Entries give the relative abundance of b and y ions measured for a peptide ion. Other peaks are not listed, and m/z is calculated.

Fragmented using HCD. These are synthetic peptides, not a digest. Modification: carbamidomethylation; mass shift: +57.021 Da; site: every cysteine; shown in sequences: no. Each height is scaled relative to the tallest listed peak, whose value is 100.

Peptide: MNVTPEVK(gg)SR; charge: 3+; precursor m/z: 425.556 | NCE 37
175.1190 29 y1
246.0907 75 b2
262.1510 55 y2
302.1823 2 y4++
345.1591 22 b3
415.2299 33 y6++
446.2068 15 b4
465.7538 2 y7++
504.2889 100 y3
603.3573 90 y4
732.3999 58 y5
829.4526 73 y6
930.5003 16 y7

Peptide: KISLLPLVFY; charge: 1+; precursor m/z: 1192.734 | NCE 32
182.0812 2 y1
242.1863 14 b2
329.1496 18 y2
329.2183 8 b3
428.2180 7 y3
442.3024 37 b4
555.3865 100 b5
638.3548 58 y5
652.4392 16 b6
765.5233 34 b7
864.5917 65 b8
1011.6601 18 b9

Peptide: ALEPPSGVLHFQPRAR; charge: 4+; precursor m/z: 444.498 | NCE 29
175.1190 2 y1
185.1284 28 b2
304.5035 1 y7+++
314.1711 3 b3
342.1982 3 y8+++
387.7221 6 y6++
394.2281 3 y10+++
423.2388 5 y11+++
455.5897 68 y12+++
456.2516 30 y7++
487.9406 100 y13+++
499.3099 2 y4
512.7936 17 y8++
562.3278 7 y9++
590.8385 21 y10++
634.3546 41 y11++
682.8809 90 y12++
774.4370 2 y6

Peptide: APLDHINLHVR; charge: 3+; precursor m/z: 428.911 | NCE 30
169.0972 28 b2
175.1190 53 y1
206.1268 8 y3++
274.1874 27 y2
319.6903 7 y5++
376.2323 7 y6++
411.2463 50 y3
444.7617 93 y7++
502.2752 85 y8++
506.2722 5 b9++
524.3303 35 y4
534.2671 5 b5
558.8173 87 y9++
607.3436 57 y10++
638.3733 100 y5
751.4573 53 y6
888.5162 8 y7
1003.5432 7 y8

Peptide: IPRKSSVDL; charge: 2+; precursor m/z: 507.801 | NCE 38
132.1019 49 y1
211.1441 5 b2
247.1288 62 y2
335.2057 7 b6++
367.2452 11 b3
384.7400 11 b7++
442.2534 35 b8++
451.2587 67 y8++
495.3402 12 b4
582.3722 9 b5
648.3563 4 y6
669.4042 40 b6
768.4727 34 b7
804.4574 7 y7
883.4996 63 b8
901.5101 100 y8

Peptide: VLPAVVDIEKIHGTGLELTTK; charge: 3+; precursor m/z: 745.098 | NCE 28
147.1128 3 y1
213.1598 29 b2
349.2082 6 y3
381.2496 6 b4
462.2922 3 y4
480.3181 6 b5
528.7878 10 y10++
585.3299 3 y11++
713.8986 3 y13++
770.4407 13 y14++
827.9542 29 y15++
877.4883 48 y16++
919.5095 19 y9
927.0226 32 y17++
962.5411 23 y18++
1011.0675 100 y19++
1056.5684 10 y10

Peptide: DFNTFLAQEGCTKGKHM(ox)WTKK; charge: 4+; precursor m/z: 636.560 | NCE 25
147.1128 29 y1
263.1026 43 b2
377.1456 14 b3
478.1932 29 b4
578.9520 14 y14+++
602.6310 57 y15+++
640.3257 86 y16+++
689.3485 100 y17+++
723.0311 57 y18+++
739.3738 29 y12++
761.0454 86 y19+++
803.8951 14 y13++
867.9244 29 y14++
903.4429 29 y15++
959.9849 29 y16++

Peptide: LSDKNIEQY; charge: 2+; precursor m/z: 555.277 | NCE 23
182.0812 71 y1
201.1234 31 b2
310.1397 50 y2
316.1503 3 b3
400.7111 21 b7++
439.1823 11 y3
444.2453 5 b4
464.7404 100 b8++
498.7353 2 y8++
558.2882 10 b5
666.3093 2 y5
671.3723 35 b6
794.4043 5 y6
800.4149 87 b7
909.4312 27 y7
928.4734 55 b8
996.4633 24 y8

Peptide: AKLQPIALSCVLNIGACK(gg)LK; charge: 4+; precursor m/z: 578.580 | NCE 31
147.1128 13 y1
200.1394 9 b2
260.1969 6 y2
269.6710 4 b5++
313.2234 3 b3
326.2130 6 b6++
331.6863 3 y4++
361.7316 11 b7++
367.2049 2 y5++
395.7156 6 y6++
418.2737 3 b8++
441.2820 26 b4
452.2577 5 y7++
461.7896 5 b9++
502.3347 7 y3
509.2791 5 y8++
538.3348 18 b5
565.8212 8 y9++
591.3392 3 b11++
615.3553 6 y10++
624.3463 3 y16+++
647.8812 3 b12++
651.4188 17 b6
662.3654 20 y4
695.3707 13 y11++
704.9027 3 b13++
722.4559 42 b7
733.4025 20 y5
738.8867 22 y12++
790.4240 100 y6
795.4287 10 y13++
830.9473 14 y14++
835.5400 13 b8
903.5081 22 y7
922.5720 3 b9
1017.5510 33 y8
1130.6350 21 y9
1229.7035 5 y10

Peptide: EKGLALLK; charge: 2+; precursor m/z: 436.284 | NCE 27
147.1128 44 y1
258.1448 3 b2
260.1969 30 y2
315.1663 1 b3
371.7629 23 y7++
373.2809 14 y3
444.3181 26 y4
499.2875 1 b5
557.4021 6 y5
612.3715 8 b6
614.4236 100 y6
725.4556 6 b7
742.5186 2 y7

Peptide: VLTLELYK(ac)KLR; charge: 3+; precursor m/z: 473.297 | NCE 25
175.1190 1 y1
213.1598 9 b2
431.7791 2 y6++
496.3004 4 y7++
552.8424 7 y8++
603.3663 100 y9++
659.9083 31 y10++
749.4669 2 y5
991.5935 1 y7